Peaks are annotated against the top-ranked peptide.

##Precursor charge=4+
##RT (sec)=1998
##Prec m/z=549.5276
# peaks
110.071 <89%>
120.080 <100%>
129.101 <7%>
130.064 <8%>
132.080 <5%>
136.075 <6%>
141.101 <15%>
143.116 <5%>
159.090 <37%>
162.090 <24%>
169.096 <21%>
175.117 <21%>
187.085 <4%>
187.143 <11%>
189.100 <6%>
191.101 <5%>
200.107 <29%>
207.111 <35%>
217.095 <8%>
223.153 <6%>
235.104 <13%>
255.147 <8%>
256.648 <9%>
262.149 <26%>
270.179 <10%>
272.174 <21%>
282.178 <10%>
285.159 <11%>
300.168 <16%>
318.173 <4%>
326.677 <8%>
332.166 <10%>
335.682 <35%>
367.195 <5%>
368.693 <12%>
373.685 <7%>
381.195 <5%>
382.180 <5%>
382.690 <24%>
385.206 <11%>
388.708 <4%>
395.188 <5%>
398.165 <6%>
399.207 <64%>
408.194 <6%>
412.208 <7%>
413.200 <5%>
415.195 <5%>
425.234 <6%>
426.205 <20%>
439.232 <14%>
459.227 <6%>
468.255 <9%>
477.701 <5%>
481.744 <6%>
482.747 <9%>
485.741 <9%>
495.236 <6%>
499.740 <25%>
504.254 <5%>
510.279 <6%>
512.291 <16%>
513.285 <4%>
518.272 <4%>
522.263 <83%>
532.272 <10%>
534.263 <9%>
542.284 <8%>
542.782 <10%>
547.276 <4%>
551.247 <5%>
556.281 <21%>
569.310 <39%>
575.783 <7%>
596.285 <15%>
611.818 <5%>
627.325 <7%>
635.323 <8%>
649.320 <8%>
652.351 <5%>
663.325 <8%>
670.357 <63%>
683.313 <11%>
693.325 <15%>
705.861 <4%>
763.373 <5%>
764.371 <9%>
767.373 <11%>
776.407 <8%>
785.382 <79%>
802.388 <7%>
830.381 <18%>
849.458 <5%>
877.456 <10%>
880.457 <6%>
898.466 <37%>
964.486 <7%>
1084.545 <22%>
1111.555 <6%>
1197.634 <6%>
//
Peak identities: 175.117 y1 +R, 262.149 y2 +S, 399.207 y3 +H, 200.107 y3++, 512.291 y4 +I, 256.648 y4++, 569.310 y5 +G, 285.159 y5++, 670.357 y6 +T, 335.682 y6++, 785.382 y7 +D, 898.466 y8 +I, 1084.545 y9 +W, 1197.634 y10 +I, 235.104 b2 +FS, 693.325 b7, 830.381 b8 +H, 499.740 b10++ +PA, 1111.555 b11 +I, 556.281 b11++, 649.320 b12++ +W, 705.861 b13++ +I, 763.373 b14++ +D, 381.195 y3-H2O, 382.180 y3-NH3, 191.101 y3-H2O++, 652.351 y6-H2O, 326.677 y6-H2O++, 767.373 y7-H2O, 880.457 y8-H2O, 534.263 y9-NH3++, 217.095 b2-H2O, 547.276 b11-H2O++, 207.111 a2, 802.388 a8, 141.101 internal PA-CO, 169.096 internal PA, 272.174 internal IW-CO, 282.178 internal PAI, 300.168 internal IW, 415.195 internal WID, 468.255 internal PAIW, 110.071 imm. H, 120.080 imm. F, 159.090 imm. W
Sequence: FSTGGSRHPAIWIDTGIHSR - confident
Molecular formula: C97H147N31O28; Calculated mass: 2194.1032 Da; Precursor error: -10.0 ppm; Matched intensity: 66%; Protein: Carboxypeptidase A5 (CPA5, Q8WXQ8); Protein positions: 179-198; Species: Homo sapiens; Stretches of unproven order: F1-S2, T3-R7, P9-A10

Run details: organism=Homo sapiens. Digest: trypsin. Fragmentation = HCD.